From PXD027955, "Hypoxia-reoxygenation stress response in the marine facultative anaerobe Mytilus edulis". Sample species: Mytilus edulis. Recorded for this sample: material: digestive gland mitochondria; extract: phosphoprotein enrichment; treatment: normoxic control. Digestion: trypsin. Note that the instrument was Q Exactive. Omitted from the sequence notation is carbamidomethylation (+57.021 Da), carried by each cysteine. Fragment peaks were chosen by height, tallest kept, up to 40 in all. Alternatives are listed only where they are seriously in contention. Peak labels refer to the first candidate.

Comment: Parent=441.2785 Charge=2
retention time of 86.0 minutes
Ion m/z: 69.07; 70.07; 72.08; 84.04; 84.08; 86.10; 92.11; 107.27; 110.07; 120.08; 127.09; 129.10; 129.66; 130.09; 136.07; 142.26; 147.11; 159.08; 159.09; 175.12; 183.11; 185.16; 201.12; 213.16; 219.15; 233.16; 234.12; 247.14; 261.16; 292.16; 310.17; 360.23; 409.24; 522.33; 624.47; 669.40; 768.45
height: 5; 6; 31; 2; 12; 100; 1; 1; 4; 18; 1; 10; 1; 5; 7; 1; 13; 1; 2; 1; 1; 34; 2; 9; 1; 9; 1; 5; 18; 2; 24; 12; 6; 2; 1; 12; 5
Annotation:
y1 +K: 147.11
y2 +Y: 310.17
y3 +V: 409.24
y4 +L: 522.33
y5 +F: 669.40
y6 +V: 768.45
b2 +IV: 213.16
b3 +F: 360.23
y1-H2O: 129.10
y1-NH3: 130.09
y2-H2O: 292.16
a2: 185.16
int VF-CO: 219.15
int FL-CO: 233.16
int VF: 247.14
int FL: 261.16
imm(V): 72.08
imm(K-NH3): 84.08
imm(L/I): 86.10
imm(F): 120.08
imm(Y): 136.07
Top candidate: IVFLVYK (99%)
Modified residues: none
Elemental formula: C46H72N8O9
Theoretical neutral mass: 880.5422 Da
Bond coverage: 6 of 6
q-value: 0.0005
Measured neutral mass: 880.542 Da